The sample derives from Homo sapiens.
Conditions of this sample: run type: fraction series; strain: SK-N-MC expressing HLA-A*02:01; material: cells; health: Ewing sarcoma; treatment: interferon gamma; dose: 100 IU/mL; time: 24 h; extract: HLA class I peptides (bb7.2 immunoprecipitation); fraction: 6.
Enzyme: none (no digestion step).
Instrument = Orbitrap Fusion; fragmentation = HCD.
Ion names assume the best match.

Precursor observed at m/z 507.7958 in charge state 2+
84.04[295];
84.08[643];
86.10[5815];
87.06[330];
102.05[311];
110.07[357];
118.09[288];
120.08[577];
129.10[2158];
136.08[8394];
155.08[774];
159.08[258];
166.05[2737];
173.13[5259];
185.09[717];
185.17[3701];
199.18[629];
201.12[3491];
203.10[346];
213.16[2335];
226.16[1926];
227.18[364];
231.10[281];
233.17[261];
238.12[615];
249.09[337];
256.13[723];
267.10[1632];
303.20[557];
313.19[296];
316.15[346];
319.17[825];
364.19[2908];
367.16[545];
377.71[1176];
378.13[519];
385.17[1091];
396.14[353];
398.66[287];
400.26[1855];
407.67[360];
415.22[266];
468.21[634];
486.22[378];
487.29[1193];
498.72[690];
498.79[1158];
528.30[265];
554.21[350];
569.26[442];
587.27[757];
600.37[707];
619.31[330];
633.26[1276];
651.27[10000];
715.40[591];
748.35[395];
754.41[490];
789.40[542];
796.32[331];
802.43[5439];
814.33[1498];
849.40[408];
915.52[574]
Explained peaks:
- 84.08: imm(K-NH3)
- 86.10: imm(L/I)
- 118.09: y1
- 185.17: a2
- 213.16: b2
- 303.20: y3
- 313.19: int SPK
- 316.15: int LSD
- 400.26: y4
- 415.22: b4
- 487.29: y5
- 498.79: prec-H2O 2+
- 528.30: b5
- 600.37: y6
- 715.40: y7
- 802.43: y8
- 915.52: y9
Assignment: VLSDISPKGV (99%)
Chemical formula: C45H79N11O15; Theoretical neutral mass: 1013.5757 Da; Backbone bonds with an ion: 8 of 9; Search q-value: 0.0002; Protein match: Histone-lysine N-methyltransferase 2C (KMT2C, Q8NEZ4); Protein positions: 4624-4633; Species: Homo sapiens; Stretches of unproven order: K8-G9